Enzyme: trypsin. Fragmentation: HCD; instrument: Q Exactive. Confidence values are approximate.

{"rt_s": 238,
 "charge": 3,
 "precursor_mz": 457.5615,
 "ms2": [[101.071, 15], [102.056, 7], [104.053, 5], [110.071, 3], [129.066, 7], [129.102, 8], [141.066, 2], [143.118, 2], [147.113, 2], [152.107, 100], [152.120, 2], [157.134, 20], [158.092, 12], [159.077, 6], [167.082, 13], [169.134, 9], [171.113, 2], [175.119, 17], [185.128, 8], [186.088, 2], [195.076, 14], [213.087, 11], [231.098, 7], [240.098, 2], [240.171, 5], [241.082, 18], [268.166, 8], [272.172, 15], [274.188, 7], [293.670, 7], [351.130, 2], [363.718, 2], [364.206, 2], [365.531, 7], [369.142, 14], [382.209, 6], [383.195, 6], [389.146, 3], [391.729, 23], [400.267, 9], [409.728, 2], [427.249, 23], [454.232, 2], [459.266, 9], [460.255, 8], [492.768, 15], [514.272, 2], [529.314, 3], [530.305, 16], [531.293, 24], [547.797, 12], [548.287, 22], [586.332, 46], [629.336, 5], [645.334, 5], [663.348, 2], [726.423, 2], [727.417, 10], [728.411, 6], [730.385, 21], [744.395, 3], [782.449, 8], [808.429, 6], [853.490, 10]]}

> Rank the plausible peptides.
EEQMAK[+68.0262]GEKPR
Posterior probability: 0.99
Competing matches: n/a

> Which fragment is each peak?
101.071 (Imm-Q), 102.056 (a1), 104.053 (Imm-M), 158.092 (y1-NH3), 175.119 (y1), 231.098 (a2), 240.171 (int(AK[+68.0262]-CO)), 241.082 (b2-H2O), 268.166 (int(AK[+68.0262])), 272.172 (y2), 293.670 (y5^2+), 369.142 (b3-H2O), 383.195 (int(K[+68.0262]GE)), 389.146 (int(EQM)), 391.729 (y6^2+), 400.267 (y3), 427.249 (y7^2+), 454.232 (int(AK[+68.0262]GE)), 492.768 (y8^2+), 529.314 (y4), 547.797 (y9-H2O^2+), 548.287 (y9-NH3^2+), 586.332 (y5), 782.449 (y6), 853.490 (y7)

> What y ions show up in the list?
y1, y2, y3, y4, y5, y6, y7 and y8.

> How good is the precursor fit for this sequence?
The calculated m/z is 457.5626, so the error is -2.4 ppm.

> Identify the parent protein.
Glutamate--tRNA ligase (gltX, Q8XBN2), residues 110 to 120.